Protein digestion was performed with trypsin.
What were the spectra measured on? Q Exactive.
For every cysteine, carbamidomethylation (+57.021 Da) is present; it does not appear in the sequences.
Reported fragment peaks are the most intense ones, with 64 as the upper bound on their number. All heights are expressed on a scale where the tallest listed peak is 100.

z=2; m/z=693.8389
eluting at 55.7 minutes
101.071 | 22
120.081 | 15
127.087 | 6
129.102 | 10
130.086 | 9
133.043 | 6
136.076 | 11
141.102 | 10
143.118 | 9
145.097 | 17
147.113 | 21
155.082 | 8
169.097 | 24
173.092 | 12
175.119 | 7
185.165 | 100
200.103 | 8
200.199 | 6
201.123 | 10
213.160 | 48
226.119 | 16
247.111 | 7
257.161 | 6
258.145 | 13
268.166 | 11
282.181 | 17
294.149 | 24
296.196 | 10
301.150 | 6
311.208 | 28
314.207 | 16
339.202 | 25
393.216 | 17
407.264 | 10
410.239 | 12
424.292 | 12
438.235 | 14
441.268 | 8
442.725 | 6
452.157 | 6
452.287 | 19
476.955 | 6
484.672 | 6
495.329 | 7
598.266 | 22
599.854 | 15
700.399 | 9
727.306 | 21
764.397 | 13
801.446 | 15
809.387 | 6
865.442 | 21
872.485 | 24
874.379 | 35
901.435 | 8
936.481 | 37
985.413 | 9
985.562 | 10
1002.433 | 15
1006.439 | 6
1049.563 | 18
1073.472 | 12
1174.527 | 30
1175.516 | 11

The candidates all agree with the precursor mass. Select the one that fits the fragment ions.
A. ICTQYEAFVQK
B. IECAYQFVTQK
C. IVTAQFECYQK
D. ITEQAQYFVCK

Choice C, IVTAQFECYQK. The counts of b and y ions that match are 2 for A, 1 for B, 10 for C and 1 for D.

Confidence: near certain, 99%
What each peak is: 185.165 (a2), 213.160 (b2), 874.379 (y6), 1174.527 (y9), 598.266 (y4), 101.071 (imm(Q)), 147.113 (y1), 727.306 (y5), 145.097 (int TA-CO), 314.207 (b3), 1002.433 (y7), 120.081 (imm(F)), 438.235 (y3), 258.145 (y2-NH3), 173.092 (int TA), 1073.472 (y8), 136.076 (imm(Y)), 201.123 (int VT), 129.102 (y1-H2O), 296.196 (b3-H2O), 985.413 (y7-NH3), 130.086 (y1-NH3), 155.082 (int TA-H2O), 200.103 (int AQ), 301.150 (int TAQ), 452.157 (int CYQ), 257.161 (y2-H2O), 133.043 (imm(C(cam)))
Likely co-fragmented peptide: LGPALATGNTVVM[+15.9949]K, charge 2, m/z 694.38; its peaks: 268.166 (b3), 294.149 (y2), 339.202 (b4), 393.216 (y3), 452.287 (b5), 764.397 (y7), 865.442 (y8), 936.481 (y9), 1049.563 (y10)